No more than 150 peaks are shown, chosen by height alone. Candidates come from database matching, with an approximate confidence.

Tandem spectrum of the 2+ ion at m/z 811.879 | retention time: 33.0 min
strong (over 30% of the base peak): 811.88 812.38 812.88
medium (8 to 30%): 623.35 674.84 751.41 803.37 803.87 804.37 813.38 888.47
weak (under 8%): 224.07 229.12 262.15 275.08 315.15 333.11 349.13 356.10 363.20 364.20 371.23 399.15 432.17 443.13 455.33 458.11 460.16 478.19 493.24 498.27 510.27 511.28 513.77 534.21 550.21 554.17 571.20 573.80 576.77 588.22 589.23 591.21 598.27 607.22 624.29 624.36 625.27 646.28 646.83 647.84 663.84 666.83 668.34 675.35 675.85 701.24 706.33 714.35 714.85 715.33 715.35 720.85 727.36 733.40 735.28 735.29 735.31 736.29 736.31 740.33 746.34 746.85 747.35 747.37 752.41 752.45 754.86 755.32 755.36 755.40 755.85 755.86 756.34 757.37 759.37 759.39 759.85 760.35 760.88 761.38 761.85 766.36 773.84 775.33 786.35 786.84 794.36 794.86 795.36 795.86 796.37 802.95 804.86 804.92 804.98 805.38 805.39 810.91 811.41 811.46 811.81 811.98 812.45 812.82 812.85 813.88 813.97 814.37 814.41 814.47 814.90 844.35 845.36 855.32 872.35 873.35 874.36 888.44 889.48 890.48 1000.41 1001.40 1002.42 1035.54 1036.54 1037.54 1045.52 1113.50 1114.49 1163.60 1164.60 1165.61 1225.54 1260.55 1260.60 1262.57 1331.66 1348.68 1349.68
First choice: NC(cam)GQQFHQLFTSR (confidence 99%)
Modifications: carbamidomethylation on C2
Elemental formula: C69H103N23O21S
Calculated monoisotopic mass: 1621.7420 Da
Matched intensity: 67%
Bond coverage: 10 of 12
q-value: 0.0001
Precursor neutral mass: 1621.743 Da
Peak labels:
262.15,y2
363.20,y3
510.27,y4
623.35,y5
751.41,y6
888.47,y7
1035.54,y8
1163.60,y9
1348.68,y11
674.84,y11²⁺
754.86,y12²⁺
275.08,b2
460.16,b4
588.22,b5
735.29,b6
872.35,b7
1000.41,b8
1113.50,b9
1260.55,b10
493.24,y4-NH3
733.40,y6-H2O
573.80,y9-NH3²⁺
1331.66,y11-NH3
746.34,y12-NH3²⁺
443.13,b4-NH3
571.20,b5-NH3
855.32,b7-NH3
432.17,a4
844.35,a7
803.37,p-NH3²⁺
811.88,p²⁺
364.20,y3 13C
589.23,b5 13C
624.36,y5 13C
675.35,y11²⁺ 13C
675.85,y11²⁺ 13C2
746.85,y12-NH3²⁺ 13C
747.35,y12-NH3²⁺ 13C2
752.41,y6 13C
755.36,y12²⁺ 13C
755.86,y12²⁺ 13C2
803.87,p-NH3²⁺ 13C
804.37,p-NH3²⁺ 13C2
804.86,p-NH3²⁺ 13C3
812.38,p²⁺ 13C
845.36,a7 13C
873.35,b7 13C
889.48,y7 13C
890.48,y7 13C2
1001.40,b8 13C
1036.54,y8 13C
1037.54,y8 13C2
1114.49,b9 13C
1164.60,y9 13C
1165.61,y9 13C2
1349.68,y11 13C

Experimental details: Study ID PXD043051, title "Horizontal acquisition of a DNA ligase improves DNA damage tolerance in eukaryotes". Source species: Adineta vaga. Peptides were generated by digestion with trypsin. What were the spectra measured on? timsTOF Pro.